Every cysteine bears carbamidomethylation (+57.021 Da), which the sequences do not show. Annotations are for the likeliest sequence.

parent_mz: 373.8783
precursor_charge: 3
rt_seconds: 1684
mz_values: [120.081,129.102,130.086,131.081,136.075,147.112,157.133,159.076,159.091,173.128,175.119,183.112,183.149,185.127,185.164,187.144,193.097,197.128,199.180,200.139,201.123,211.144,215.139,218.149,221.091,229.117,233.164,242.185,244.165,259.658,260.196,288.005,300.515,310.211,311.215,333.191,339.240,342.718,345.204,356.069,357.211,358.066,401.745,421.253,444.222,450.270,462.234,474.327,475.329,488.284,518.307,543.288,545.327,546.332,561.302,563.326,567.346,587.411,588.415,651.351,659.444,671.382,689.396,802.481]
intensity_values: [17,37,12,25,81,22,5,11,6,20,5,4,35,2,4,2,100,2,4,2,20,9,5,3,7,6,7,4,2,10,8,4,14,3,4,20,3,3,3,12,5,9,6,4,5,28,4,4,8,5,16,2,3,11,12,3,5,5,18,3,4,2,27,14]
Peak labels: y1 147.11 | y2 333.19 | y3 462.23 | y4 561.30 | y5 689.40 | y5 2+ 345.20 | y6 802.48 | y6 2+ 401.75 | y7 2+ 450.27 | y7 3+ 300.52 | b2 221.09 | y1-H2O 129.10 | y1-NH3 130.09 | y3-H2O 444.22 | y4-H2O 543.29 | y5-H2O 671.38 | a2 193.10 | int. PL-CO 183.15 | int. VE-CO 201.12 | int. PL 211.14 | int. VE 229.12 | int. LK 242.19 | int. PLK 339.24 | int. KVE 357.21 | int. PLKVE 567.35 | imm Y 136.08 | imm W 159.09
Leading candidate: GYPLKVEWK
Confidence: 99%
Could also be: none
Mods: none
Molecular formula: C55H82N12O13
Matched intensity: 66%
Cleavages seen: 7 of 8
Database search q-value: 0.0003

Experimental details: The digest was prepared with trypsin. The technique used to fragment the peptides was HCD.